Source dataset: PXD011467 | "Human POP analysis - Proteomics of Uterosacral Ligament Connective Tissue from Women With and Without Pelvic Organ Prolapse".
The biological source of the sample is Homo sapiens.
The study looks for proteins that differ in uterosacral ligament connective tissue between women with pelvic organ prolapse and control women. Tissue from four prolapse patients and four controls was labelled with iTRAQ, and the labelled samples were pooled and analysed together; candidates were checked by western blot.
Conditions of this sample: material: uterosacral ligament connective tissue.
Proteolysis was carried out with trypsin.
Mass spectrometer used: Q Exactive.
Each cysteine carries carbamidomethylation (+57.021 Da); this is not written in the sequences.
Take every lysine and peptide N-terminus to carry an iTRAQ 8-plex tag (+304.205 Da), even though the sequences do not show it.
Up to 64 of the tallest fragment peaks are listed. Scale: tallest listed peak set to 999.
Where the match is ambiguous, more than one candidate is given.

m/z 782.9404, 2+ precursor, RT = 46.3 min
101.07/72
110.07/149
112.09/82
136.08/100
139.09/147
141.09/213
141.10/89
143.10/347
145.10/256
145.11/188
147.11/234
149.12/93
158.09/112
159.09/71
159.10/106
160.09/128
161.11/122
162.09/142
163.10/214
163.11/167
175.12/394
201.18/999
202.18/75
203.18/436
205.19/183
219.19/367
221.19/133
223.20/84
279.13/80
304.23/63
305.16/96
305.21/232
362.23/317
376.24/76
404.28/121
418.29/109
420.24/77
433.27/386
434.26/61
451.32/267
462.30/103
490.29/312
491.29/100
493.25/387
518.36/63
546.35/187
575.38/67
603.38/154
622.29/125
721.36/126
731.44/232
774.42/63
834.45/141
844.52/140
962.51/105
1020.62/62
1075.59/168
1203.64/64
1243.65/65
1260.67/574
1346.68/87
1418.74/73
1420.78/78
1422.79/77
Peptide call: GQLQLVEGNFR
Match confidence: 99%
Molecular formula: C62[13C]7H113N20[15N]O20 | Error: -0.9 ppm | Intensity explained: 29% | Bonds covered: 8 of 10 | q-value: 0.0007 | Protein: Laminin subunit alpha-5 (LAMA5, O15230) | Location: 1760-1770 | Precursor neutral mass: 1563.866 Da
Assigned peaks: immonium Q at 101.07 | immonium R-NH3 at 112.09 | y1-NH3 at 158.09 | y1 at 175.12 | y2-NH3 at 305.16 | b1 at 362.23 | a2 at 462.30 | b2 at 490.29 | y4 at 493.25 | a3 at 575.38 | b3 at 603.38 | y5 at 622.29 | y6 at 721.36 | b4 at 731.44 | p-NH3^2+ at 774.42 | y7 at 834.45 | b5 at 844.52 | y8 at 962.51 | y9 at 1075.59 | y10 at 1203.64